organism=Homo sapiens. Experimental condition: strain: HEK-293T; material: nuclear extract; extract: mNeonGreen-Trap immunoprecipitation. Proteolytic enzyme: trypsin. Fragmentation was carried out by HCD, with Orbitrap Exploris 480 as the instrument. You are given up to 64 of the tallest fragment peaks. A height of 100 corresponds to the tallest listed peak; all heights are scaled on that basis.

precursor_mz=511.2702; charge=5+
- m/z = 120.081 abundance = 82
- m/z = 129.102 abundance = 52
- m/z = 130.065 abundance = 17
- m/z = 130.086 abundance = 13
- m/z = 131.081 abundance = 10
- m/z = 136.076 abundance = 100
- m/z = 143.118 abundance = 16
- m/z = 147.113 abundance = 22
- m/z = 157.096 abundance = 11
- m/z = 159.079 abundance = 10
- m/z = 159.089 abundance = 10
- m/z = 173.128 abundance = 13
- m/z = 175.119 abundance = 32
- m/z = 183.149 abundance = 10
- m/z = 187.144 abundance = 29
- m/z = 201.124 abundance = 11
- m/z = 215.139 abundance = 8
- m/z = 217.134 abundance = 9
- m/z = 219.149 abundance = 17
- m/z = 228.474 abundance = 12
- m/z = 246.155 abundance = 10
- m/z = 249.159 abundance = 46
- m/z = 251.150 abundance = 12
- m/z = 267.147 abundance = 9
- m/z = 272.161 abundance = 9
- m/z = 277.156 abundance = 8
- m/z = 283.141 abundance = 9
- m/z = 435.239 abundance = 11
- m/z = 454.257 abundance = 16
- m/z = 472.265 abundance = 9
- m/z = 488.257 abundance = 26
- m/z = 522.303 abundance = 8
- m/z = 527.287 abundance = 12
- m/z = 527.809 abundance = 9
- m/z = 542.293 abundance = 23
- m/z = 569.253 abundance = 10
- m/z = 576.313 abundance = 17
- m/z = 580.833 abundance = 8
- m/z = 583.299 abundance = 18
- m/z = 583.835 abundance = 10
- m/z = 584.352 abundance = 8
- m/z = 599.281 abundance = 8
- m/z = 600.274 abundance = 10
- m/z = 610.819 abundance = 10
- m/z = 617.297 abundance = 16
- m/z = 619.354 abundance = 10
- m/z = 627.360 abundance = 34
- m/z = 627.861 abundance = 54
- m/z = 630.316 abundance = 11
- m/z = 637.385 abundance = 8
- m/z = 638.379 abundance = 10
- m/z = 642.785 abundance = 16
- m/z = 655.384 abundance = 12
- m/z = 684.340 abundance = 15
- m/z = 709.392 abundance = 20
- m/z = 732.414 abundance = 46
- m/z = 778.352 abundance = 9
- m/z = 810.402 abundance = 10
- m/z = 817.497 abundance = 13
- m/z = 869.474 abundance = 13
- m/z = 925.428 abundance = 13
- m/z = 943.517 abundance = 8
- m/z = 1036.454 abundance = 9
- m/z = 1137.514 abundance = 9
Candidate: KPTSQIPETKHPFSFPLENQAR
Estimated confidence: probable
Explained intensity: 18%
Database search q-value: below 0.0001
Protein match: Myb-binding protein 1A (MYBBP1A, Q9BQG0)
Residues: 489-510
Neutral mass: 2551.315 Da
Annotated peaks: 120.08 imm(F), 175.12 y1, 246.16 y2, 488.26 y4, 542.29 b5, 600.27 y5-NH3, 617.30 y5, 810.40 y7-NH3